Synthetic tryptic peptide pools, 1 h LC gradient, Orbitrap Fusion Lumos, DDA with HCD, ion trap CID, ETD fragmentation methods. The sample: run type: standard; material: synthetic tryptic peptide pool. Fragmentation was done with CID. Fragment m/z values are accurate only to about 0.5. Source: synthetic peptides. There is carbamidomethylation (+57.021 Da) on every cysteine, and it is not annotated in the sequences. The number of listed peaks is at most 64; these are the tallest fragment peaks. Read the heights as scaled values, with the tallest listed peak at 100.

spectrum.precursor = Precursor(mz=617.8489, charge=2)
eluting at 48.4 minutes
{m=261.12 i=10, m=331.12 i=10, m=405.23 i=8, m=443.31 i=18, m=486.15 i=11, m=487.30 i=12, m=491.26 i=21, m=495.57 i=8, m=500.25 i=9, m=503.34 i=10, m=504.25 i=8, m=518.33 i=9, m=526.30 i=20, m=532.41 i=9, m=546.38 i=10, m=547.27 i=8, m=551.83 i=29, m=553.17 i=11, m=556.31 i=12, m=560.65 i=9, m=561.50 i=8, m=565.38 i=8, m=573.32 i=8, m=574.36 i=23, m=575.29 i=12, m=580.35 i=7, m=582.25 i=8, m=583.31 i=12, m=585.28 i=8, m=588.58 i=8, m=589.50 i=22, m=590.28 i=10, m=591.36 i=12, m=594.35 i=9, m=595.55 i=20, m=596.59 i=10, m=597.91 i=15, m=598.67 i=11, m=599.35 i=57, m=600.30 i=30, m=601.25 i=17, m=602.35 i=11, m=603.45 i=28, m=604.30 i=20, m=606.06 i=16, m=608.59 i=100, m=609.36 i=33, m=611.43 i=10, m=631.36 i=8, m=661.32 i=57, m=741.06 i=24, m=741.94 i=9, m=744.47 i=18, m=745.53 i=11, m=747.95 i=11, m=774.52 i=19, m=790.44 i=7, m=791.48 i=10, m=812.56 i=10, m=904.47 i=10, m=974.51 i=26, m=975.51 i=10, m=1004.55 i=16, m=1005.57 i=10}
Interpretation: FLSLLGLCPSK
Confidence in the match: 99%
Chemical formula: C57H95N13O15S | Monoisotopic mass: 1233.6791 Da | Matched intensity: 36% | Measured neutral mass: 1233.683 Da
Fragment ions: b2 (261.12) | b4-H2O (443.31) | y4 (491.26) | b5-H2O (556.31) | b5 (574.36) | b5+i (575.29) | y5 (604.30) | parent-H2O^2 (608.59) | b6 (631.36) | y6 (661.32) | b7 (744.47) | b7+i (745.53) | y7 (774.52) | b8 (904.47) | y9 (974.51) | y9+i (975.51)